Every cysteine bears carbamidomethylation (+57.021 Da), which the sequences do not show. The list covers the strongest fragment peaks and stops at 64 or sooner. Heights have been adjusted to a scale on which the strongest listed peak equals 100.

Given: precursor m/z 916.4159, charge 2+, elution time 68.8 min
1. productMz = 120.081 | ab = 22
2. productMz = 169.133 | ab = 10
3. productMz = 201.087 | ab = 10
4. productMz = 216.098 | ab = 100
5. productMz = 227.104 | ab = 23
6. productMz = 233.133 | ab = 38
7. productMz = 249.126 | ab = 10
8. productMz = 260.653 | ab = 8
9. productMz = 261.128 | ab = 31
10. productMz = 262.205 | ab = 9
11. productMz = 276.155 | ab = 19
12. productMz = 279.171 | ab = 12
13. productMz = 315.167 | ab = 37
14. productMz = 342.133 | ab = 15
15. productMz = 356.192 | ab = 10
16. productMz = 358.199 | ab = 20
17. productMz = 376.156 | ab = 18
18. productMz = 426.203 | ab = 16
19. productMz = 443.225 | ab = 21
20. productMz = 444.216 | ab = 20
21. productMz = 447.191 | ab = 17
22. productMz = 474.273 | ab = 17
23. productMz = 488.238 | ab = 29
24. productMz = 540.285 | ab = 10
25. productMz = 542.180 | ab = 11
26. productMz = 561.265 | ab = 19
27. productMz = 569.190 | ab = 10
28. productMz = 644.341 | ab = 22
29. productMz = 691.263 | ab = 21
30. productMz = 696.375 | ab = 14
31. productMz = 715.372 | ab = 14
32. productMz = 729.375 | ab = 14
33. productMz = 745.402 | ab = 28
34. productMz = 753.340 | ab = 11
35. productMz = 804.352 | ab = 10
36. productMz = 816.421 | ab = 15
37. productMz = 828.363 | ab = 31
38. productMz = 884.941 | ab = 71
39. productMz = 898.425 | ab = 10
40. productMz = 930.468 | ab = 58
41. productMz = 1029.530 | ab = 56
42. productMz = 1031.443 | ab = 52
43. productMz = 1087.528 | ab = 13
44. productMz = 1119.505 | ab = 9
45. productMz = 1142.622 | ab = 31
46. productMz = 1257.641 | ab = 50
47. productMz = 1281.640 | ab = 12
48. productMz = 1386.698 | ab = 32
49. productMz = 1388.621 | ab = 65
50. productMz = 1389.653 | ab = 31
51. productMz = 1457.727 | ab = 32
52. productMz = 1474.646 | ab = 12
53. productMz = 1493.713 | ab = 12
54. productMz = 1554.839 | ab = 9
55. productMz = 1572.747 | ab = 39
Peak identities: 358.199 (y3 +PEI), 828.363 (y7), 1119.505 (y9 +YK), 1388.621 (y12 +PGD), 216.098 (b2 +SQ), 315.167 (b3 +V), 444.216 (b4 +E), 1474.646 (b13), 426.203 (b4-H2O), 342.133 (int(EDP)), 561.265 (int(PGDYK))
Candidate: SQVEPGDYKPEEDPEI (more likely than not)
Precursor neutral mass: 1830.817 Da

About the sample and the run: Organism(s): Danio rerio. Zebrafish carrying CRISPR knockout alleles of naa80, the actin N-terminal acetyltransferase, were used to test whether Naa80 acetylates actins in vivo. Skeletal muscle, heart and gut from wild-type, heterozygous and homozygous (two allele) adult fish were analysed by shotgun proteomics to read actin N-terminal acetylation status. Recorded for this sample: material: gut; genotype: wild type. The protease here was trypsin. Fragmentation by HCD; spectra measured on Orbitrap Exploris 480.